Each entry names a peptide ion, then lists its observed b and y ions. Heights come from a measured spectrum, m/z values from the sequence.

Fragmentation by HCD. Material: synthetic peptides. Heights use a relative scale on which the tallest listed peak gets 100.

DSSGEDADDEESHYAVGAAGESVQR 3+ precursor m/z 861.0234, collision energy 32
175.119 12 <y1>
203.066 17 <b2>
290.098 2 <b3>
303.178 4 <y2>
347.120 6 <b4>
402.246 3 <y3>
476.162 8 <b5>
489.278 19 <y4>
591.189 3 <b6>
618.321 6 <y5>
662.226 4 <b7>
672.836 10 <y13++>
675.342 41 <y6>
716.352 5 <y14++>
746.379 34 <y7>
780.874 4 <y15++>
817.416 19 <y8>
845.395 10 <y16++>
874.438 100 <y9>
902.908 16 <y17++>
960.422 22 <y18++>
973.506 39 <y10>
995.940 29 <y19++>
1044.543 44 <y11>
1053.454 42 <y20++>
1117.975 9 <y21++>
1146.486 22 <y22++>
1190.002 11 <y23++>
1207.607 31 <y12>
1344.666 8 <y13>
1431.698 7 <y14>
1560.740 1 <y15>

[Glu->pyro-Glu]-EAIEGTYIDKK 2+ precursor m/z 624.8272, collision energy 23
147.113 18 <y1>
275.208 100 <y2>
296.160 50 <b3>
390.235 24 <y3>
412.729 18 <y7++>
425.203 19 <b4>
477.251 52 <y8++>
482.225 6 <b5>
503.319 16 <y4>
533.793 34 <y9++>
569.311 3 <y10++>
583.272 31 <b6>
666.382 32 <y5>
746.336 10 <b7>
767.430 17 <y6>
824.451 95 <y7>
859.420 12 <b8>
953.494 40 <y8>
974.447 5 <b9>

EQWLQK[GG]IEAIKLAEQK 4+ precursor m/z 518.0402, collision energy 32
147.113 44 <y1>
258.108 29 <b2>
275.171 33 <y2>
358.719 21 <y6++>
404.214 11 <y3>
415.261 10 <y7++>
444.188 16 <b3>
450.779 46 <y8++>
462.277 26 <y11+++>
475.251 39 <y4>
504.963 9 <y12+++>
515.301 100 <y9++>
542.658 46 <y13+++>
571.843 66 <y10++>
588.335 86 <y5>
604.684 21 <y14+++>
692.912 43 <y11++>
716.430 66 <y6>
756.941 34 <y12++>
813.483 24 <y13++>
829.514 14 <y7>
900.551 19 <y8>
1029.594 20 <y9>
1142.678 9 <y10>

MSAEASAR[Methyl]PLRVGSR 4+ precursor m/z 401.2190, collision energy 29
175.119 2 <y1>
219.080 2 <b2>
392.743 3 <y7++>
395.239 12 <y11+++>
418.241 2 <y4>
438.253 10 <y12+++>
461.932 38 <y13+++>
490.943 100 <y14+++>
556.836 1 <y10++>
592.355 2 <y11++>
656.876 3 <y12++>

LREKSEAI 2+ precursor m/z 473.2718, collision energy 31
132.102 49 <y1>
203.139 57 <y2>
264.169 4 <b4++>
270.192 11 <b2>
307.685 16 <b5++>
372.206 40 <b6++>
399.235 23 <b3>
407.725 100 <b7++>
416.730 55 <y7++>
527.330 51 <b4>
614.362 19 <b5>
676.351 5 <y6>
743.405 78 <b6>
814.442 54 <b7>
832.452 28 <y7>

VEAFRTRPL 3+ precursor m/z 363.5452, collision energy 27
229.118 2 <b2>
229.155 6 <y2>
395.240 2 <y6++>
430.759 42 <y7++>
495.280 100 <y8++>

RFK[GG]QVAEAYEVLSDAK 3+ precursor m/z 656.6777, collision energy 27
147.113 11 <y1>
218.150 19 <y2>
304.177 7 <b2>
333.177 8 <y3>
337.690 12 <b4++>
387.224 19 <b5++>
420.209 38 <y4>
422.743 25 <b6++>
462.737 7 <y8++>
487.264 32 <b7++>
522.783 47 <b8++>
533.293 49 <y5>
546.315 7 <b3>
604.315 18 <b9++>
632.361 70 <y6>
647.830 7 <y12++>
668.836 23 <b10++>
674.373 31 <b4>
718.370 14 <b11++>
761.404 86 <y7>
773.442 30 <b5>
844.479 32 <b6>
924.467 100 <y8>
973.521 22 <b7>
995.504 69 <y9>
1044.558 34 <b8>
1124.547 59 <y10>
1195.584 31 <y11>
1207.622 6 <b9>
1294.652 5 <y12>

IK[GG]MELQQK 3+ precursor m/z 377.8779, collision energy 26
147.113 40 <y1>
258.661 8 <y4++>
275.171 34 <y2>
308.660 10 <b4++>
356.229 28 <b2>
388.702 16 <y6++>
403.230 37 <y3>
487.270 22 <b3>
509.771 40 <y7++>
516.314 100 <y4>
616.312 58 <b4>
645.357 73 <y5>
729.396 12 <b5>
776.397 65 <y6>